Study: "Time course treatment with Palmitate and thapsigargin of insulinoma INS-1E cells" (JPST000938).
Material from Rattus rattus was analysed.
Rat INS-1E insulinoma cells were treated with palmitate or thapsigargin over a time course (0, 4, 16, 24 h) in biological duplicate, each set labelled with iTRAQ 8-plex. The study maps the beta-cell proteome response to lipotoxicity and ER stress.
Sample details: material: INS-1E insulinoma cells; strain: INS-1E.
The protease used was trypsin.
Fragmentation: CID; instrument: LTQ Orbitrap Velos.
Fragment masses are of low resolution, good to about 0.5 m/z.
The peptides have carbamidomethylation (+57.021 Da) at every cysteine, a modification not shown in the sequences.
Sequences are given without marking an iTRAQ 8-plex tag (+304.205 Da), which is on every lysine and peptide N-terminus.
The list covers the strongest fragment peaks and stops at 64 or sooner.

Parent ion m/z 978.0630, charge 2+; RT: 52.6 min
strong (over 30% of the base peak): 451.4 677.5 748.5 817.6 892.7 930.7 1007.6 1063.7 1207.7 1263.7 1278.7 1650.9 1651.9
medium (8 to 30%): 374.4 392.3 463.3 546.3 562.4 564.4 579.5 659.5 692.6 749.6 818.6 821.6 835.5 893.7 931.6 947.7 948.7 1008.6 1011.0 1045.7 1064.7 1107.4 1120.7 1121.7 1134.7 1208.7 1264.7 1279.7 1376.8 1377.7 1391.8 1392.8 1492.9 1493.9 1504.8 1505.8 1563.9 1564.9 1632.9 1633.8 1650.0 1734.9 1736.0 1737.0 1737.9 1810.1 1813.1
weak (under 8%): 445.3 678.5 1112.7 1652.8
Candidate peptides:
* SATLASIDAELQK, near certain
Elemental formula: C71[13C]14H147N21[15N]2O28 | Monoisotopic mass: 1954.1196 Da | Backbone bonds with an ion: 12 of 12 | Source protein: Kinesin-1 heavy chain (Kif5b, Q2PQA9) | Position in protein: 527-539 | Neutral mass: 1954.111 Da | Residues whose order the peaks leave open: none
Matched peaks: 392.3 b(1) | 445.3 b(2)-H2O | 451.4 y(1) | 463.3 b(2) | 546.3 b(3)-H2O | 562.4 y(2)-NH3 | 564.4 b(3) | 579.5 y(2) | 659.5 b(4)-H2O | 677.5 b(4) | 678.5 b(4) isotope | 692.6 y(3) | 748.5 b(5) | 749.6 b(5) isotope | 817.6 b(6)-H2O | 818.6 b(6)-H2O isotope | 821.6 y(4) | 835.5 b(6) | 892.7 y(5) | 893.7 y(5) isotope | 930.7 b(7)-H2O | 931.6 b(7)-H2O isotope | 948.7 b(7) | 1007.6 y(6) | 1008.6 y(6) isotope | 1045.7 b(8)-H2O | 1063.7 b(8) | 1064.7 b(8) isotope | 1120.7 y(7) | 1121.7 y(7) isotope | 1134.7 b(9) | 1207.7 y(8) | 1208.7 y(8) isotope | 1263.7 b(10) | 1264.7 b(10) isotope | 1278.7 y(9) | 1279.7 y(9) isotope | 1376.8 b(11) | 1377.7 b(11) isotope | 1391.8 y(10) | 1392.8 y(10) isotope | 1492.9 y(11) | 1493.9 y(11) isotope | 1504.8 b(12) | 1505.8 b(12) isotope | 1563.9 y(12) | 1564.9 y(12) isotope